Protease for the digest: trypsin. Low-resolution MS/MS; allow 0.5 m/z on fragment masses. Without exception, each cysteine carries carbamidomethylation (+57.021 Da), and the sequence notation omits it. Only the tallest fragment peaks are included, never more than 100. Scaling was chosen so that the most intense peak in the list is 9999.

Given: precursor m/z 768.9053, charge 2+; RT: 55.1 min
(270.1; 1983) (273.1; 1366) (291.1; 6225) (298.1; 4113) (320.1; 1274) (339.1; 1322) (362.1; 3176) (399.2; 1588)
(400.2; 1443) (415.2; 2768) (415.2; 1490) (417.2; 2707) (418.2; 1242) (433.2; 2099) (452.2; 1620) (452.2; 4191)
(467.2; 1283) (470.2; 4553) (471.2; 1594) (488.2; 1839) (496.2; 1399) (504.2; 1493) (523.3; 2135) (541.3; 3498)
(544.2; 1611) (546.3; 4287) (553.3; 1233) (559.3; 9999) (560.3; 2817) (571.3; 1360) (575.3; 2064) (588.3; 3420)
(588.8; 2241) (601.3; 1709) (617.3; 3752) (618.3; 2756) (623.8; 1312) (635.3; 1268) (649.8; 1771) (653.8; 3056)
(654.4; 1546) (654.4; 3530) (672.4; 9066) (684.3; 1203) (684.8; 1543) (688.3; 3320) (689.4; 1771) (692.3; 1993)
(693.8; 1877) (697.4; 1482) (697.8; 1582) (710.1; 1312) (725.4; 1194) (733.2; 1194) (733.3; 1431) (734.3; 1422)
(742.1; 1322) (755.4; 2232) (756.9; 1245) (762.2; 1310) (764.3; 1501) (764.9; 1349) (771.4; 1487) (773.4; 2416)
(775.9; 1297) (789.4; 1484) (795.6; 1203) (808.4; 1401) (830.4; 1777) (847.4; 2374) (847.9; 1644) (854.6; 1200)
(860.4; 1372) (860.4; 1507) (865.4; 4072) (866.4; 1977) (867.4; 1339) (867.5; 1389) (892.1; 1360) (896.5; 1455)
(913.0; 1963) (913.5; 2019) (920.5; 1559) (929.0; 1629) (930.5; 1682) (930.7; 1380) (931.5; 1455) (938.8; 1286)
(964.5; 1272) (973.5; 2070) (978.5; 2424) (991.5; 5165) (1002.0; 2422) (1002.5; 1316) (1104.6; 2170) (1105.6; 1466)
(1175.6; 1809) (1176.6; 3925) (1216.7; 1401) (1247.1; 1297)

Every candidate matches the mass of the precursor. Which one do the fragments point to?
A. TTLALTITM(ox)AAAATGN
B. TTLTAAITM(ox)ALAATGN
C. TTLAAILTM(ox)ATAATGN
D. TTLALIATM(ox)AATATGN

B fits best. Looking at matched b and y ions, we get 9 for A, 18 for B, 8 for C and 5 for D.

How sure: 99%
Peak assignments: y3-H2O (273.1); y3 (291.1); b3-H2O (298.1); y4 (362.1); b4-H2O (399.2); y5-H2O (415.2); b4 (417.2); y5 (433.2); b5-H2O (470.2); b5-H2O iso1 (471.2); b5 (488.2); b6-H2O (541.3); y6 (546.3); b6 (559.3); b6 iso1 (560.3); y7 (617.3); b7-H2O (654.4); b7 (672.4); b8-H2O (755.4); y8 (764.3); b8 (773.4); y9-H2O (847.4); y9 (865.4); y9 iso1 (866.4); b9 (920.5); b10-H2O (973.5); y10 (978.5); b10 (991.5); b11 (1104.6); b11 iso1 (1105.6); b12 (1175.6)